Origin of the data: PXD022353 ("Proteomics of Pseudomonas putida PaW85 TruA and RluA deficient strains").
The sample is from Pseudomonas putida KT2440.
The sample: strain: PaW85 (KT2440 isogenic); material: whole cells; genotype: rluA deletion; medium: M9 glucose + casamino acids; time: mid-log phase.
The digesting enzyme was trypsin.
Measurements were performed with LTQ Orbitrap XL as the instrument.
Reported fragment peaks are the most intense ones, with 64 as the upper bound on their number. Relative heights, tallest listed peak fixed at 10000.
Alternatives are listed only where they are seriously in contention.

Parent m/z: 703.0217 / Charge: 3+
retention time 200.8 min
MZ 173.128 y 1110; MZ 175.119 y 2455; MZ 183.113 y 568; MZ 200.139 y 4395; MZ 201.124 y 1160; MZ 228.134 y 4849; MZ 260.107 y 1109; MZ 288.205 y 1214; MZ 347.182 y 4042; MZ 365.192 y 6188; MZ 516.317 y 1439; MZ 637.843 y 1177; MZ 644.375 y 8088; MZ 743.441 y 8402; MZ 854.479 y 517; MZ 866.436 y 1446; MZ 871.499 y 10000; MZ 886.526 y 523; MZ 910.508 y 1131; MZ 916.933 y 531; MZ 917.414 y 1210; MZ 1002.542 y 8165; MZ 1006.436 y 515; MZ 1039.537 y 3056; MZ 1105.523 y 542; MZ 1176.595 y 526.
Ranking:
1) LDNESYGINVMQVQEVLR | 0.90
Chemical formula: C90H147N25O31S | Intensity explained: 71% | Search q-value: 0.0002 | Organism: Pseudomonas putida | Measured neutral mass: 2106.043 Da | Residues whose order the peaks leave open: L1-N9, E15-V16
Explained peaks:
871.499 y7
743.441 y6
1002.542 y8
644.375 y5
228.134 internal IN
200.139 internal IN-CO
175.119 y1
516.317 y4
288.205 y2
201.124 a2
260.107 internal MQ
1105.523 b10
854.479 y7-NH3
1006.436 b9